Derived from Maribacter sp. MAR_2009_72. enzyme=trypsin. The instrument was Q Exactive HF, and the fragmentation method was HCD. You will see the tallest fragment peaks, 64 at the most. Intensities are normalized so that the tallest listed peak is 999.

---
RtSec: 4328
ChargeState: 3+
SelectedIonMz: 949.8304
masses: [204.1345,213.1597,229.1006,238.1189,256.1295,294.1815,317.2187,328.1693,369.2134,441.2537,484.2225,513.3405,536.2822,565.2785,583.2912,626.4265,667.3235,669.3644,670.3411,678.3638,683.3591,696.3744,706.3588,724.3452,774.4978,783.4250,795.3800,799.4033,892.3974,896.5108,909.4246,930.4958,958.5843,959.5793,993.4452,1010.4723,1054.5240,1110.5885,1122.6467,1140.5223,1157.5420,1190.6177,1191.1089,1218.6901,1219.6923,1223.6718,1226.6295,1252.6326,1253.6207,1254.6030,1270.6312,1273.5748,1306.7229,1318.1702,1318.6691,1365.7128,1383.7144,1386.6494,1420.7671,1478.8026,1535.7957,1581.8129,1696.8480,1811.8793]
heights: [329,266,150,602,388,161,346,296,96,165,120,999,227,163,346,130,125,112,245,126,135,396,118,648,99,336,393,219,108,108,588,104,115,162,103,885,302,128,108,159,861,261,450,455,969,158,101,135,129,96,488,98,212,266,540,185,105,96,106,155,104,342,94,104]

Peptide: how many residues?
It contains 26 residues.

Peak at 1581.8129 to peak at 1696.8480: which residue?
Gap 115.0351: aspartate (D), residue mass 115.0269.

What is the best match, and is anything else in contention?
IVPSAPMVIKDDPTLLFTNAGMNQFK, probability 0.99

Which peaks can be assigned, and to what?
213.1597 b2
229.1006 int PM
238.1189 int PSA-H2O
256.1295 int PSA
294.1815 y2
328.1693 int PMV
441.2537 int PMVI
484.2225 int PSAPM
536.2822 y4
583.2912 int PSAPMV
667.3235 y5
678.3638 b7-H2O
683.3591 y12-H2O^2
696.3744 b7
724.3452 y6
795.3800 y7
892.3974 y8-NH3
909.4246 y8
993.4452 y9-NH3
1010.4723 y9
1140.5223 y10-NH3
1157.5420 y10
1190.6177 y21^2
1191.1089 y21^2+i
1270.6312 y11
1318.1702 y24^2
1318.6691 y24^2+i
1365.7128 y12-H2O
1383.7144 y12
1581.8129 y14
1696.8480 y15
1811.8793 y16

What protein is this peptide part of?
Alanine--tRNA ligase (alaS, A0ABY0U1P8, Maribacter dokdonensis), residues 21 to 46; the same sequence is also encoded elsewhere (other genes: 1).

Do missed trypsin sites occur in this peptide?
Count: 1. Location: after K10.

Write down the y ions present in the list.
y2, y4, y5, y6, y7, y8, y9, y10, y11, y12, y14, y15, y16, y21 and y24.

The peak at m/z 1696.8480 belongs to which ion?
m/z 1696.8480 is labelled y15, which refers to the last 15 residues (DPTLLFTNAGMNQFK), charge 1+.